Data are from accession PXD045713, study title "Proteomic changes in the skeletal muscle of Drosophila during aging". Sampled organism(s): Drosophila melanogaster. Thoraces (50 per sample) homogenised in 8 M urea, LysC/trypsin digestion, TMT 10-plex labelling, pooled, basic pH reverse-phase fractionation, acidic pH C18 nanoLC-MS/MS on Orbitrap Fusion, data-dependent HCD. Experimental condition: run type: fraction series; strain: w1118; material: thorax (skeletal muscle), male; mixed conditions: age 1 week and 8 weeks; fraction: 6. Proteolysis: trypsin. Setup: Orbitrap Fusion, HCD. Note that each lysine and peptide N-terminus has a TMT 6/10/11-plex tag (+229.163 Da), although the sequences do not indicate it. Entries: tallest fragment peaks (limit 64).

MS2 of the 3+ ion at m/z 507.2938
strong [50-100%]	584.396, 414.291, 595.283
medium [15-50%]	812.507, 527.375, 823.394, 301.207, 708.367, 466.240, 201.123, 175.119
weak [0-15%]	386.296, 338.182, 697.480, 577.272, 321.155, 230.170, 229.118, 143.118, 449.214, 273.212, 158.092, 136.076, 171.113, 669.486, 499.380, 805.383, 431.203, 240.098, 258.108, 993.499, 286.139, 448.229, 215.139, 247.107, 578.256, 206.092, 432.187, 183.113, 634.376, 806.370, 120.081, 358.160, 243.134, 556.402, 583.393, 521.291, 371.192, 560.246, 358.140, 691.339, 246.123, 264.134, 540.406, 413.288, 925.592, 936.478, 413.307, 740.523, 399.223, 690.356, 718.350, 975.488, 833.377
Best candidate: AILGLDLEQYR 99%
Theoretical neutral mass: 1518.8609 Da; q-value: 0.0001; From protein: Glycerol-3-phosphate dehydrogenase (Gpo1, Q7K569); Species: Drosophila melanogaster; Order not fixed by the main ion series: none
Fragment ions: 175.119 y1, 338.182 y2, 466.240 y3, 595.283 y4, 708.367 y5, 823.394 y6, 936.478 y7, 993.499 y8, 301.207 b1, 414.291 b2, 527.375 b3, 584.396 b4, 697.480 b5, 812.507 b6, 925.592 b7, 158.092 y1-NH3, 321.155 y2-NH3, 448.229 y3-H2O, 449.214 y3-NH3, 577.272 y4-H2O, 578.256 y4-NH3, 690.356 y5-H2O, 691.339 y5-NH3, 805.383 y6-H2O, 806.370 y6-NH3, 975.488 y8-H2O, 273.212 a1, 386.296 a2, 499.380 a3, 556.402 a4, 669.486 a5, 143.118 int LG-CO, 171.113 int LG, 201.123 int LD-CO, 215.139 int LE-CO, 229.118 int LD, 240.098 int EQ-H2O, 243.134 int LE, 258.108 int EQ, 286.139 int GLD, 358.160 int DLE, 371.192 int LEQ, 399.223 int LGLD, 136.076 Y immonium, 230.170 cleaved tag